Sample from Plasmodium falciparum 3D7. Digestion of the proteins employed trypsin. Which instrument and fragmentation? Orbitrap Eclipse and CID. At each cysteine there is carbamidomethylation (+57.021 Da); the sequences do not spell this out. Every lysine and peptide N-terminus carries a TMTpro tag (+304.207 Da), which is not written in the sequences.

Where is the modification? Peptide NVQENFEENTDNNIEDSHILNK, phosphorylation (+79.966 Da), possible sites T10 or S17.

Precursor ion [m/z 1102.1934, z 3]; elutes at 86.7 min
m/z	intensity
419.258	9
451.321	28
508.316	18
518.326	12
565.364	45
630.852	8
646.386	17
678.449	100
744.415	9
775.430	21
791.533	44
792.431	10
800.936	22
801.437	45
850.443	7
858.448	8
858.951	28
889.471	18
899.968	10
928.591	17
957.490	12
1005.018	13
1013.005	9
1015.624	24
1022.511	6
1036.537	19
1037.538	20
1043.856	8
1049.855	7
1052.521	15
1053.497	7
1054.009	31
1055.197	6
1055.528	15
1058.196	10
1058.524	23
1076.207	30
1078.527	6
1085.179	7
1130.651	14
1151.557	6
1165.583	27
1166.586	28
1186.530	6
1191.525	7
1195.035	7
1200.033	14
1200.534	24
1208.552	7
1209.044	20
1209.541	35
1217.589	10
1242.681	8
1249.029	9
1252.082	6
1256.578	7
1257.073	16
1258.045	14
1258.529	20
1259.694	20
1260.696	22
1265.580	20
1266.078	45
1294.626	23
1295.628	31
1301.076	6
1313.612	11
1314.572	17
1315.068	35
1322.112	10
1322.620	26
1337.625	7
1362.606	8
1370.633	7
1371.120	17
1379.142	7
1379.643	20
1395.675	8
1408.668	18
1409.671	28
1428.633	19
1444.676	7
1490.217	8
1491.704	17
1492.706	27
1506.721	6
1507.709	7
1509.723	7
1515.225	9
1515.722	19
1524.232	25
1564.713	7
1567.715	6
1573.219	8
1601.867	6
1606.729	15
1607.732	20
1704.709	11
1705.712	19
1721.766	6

The modification sits at T10, so the peptide is NVQENFEENT(ph)DNNIEDSHILNK. Evidence: y11²⁺ at 800.936, y6 at 1015.624 and y8 at 1259.694. Fits T10. Does not fit S17.

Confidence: very strong, 99%
Assigned peaks: b1 at 419.258; y1 at 451.321; y6²⁺ at 508.316; b2 at 518.326; y2 at 565.364; b3 at 646.386; y3 at 678.449; b4 at 775.430; y4 at 791.533; y11²⁺ at 800.936; y12²⁺ at 858.448; b5 at 889.471; y13-H3PO4²⁺ at 899.968; y5 at 928.591; y6 at 1015.624; b6 at 1036.537; b6 iso1 at 1037.538; y7 at 1130.651; b7 at 1165.583; b7 iso1 at 1166.586; y17-NH3²⁺ at 1200.033; y17-NH3²⁺ iso1 at 1200.534; y17²⁺ at 1208.552; y18-H2O²⁺ at 1256.578; y18-NH3²⁺ at 1257.073; y8 at 1259.694; y8 iso1 at 1260.696; y18²⁺ at 1265.580; y18²⁺ iso1 at 1266.078; b8 at 1294.626; b8 iso1 at 1295.628; b9 at 1408.668; b9 iso1 at 1409.671; b10-H3PO4 at 1491.704; b10-H3PO4 iso1 at 1492.706; b11-H3PO4 at 1606.729; b11-H3PO4 iso1 at 1607.732; b11 at 1704.709; b11 iso1 at 1705.712